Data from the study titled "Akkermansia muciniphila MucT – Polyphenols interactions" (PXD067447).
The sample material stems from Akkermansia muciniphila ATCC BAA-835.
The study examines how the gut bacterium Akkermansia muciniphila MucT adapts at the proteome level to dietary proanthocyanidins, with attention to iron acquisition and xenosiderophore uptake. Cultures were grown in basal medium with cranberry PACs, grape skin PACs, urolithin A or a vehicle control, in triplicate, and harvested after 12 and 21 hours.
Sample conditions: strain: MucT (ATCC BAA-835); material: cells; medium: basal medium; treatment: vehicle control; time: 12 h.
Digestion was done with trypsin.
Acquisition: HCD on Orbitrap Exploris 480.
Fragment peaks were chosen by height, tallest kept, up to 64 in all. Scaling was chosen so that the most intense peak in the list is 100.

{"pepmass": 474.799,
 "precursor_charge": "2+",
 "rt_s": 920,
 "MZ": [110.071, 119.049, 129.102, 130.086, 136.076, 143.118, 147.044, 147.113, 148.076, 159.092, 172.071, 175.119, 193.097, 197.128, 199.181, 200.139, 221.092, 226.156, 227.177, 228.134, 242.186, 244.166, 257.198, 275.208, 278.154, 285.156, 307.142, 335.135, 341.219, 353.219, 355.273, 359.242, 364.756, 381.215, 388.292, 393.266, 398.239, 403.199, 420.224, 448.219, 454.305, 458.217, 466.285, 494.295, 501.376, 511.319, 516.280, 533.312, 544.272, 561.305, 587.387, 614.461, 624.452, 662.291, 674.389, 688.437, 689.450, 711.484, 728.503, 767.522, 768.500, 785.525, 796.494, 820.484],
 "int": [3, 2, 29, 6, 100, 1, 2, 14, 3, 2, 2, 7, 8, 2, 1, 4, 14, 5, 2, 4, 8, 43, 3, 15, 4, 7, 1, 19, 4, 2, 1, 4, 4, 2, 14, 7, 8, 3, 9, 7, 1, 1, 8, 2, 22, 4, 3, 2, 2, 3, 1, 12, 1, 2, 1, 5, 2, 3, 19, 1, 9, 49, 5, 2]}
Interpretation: YGNIILKK (prob. 99%)
PTMs: none | Calculated monoisotopic mass: 947.5804 Da | Source protein: RbsD or FucU transport (Amuc_2101, B2UPN2) | Position in protein: 126-133 | Residues whose order the peaks leave open: none
Identified fragments:
- 129.102: y1-H2O+
- 130.086: y1-NH3+
- 136.076: imm Y
- 147.113: y1+
- 172.071: internal GN
- 193.097: a2+
- 199.181: internal II-CO
- 200.139: internal NI-CO
- 221.092: b2+
- 227.177: internal II
- 228.134: internal NI
- 242.186: internal LK
- 257.198: y2-H2O+
- 275.208: y2+
- 285.156: internal GNI
- 307.142: a3+
- 335.135: b3+
- 341.219: internal NII
- 355.273: internal ILK
- 364.756: y6++
- 388.292: y3+
- 393.266: y7++
- 398.239: internal GNII
- 420.224: a4+
- 448.219: b4+
- 454.305: internal NIIL
- 466.285: precursor-NH3++
- 501.376: y4+
- 533.312: a5+
- 544.272: b5-NH3+
- 561.305: b5+
- 614.461: y5+
- 674.389: b6+
- 711.484: y6-NH3+
- 728.503: y6+
- 768.500: y7-NH3+
- 785.525: y7+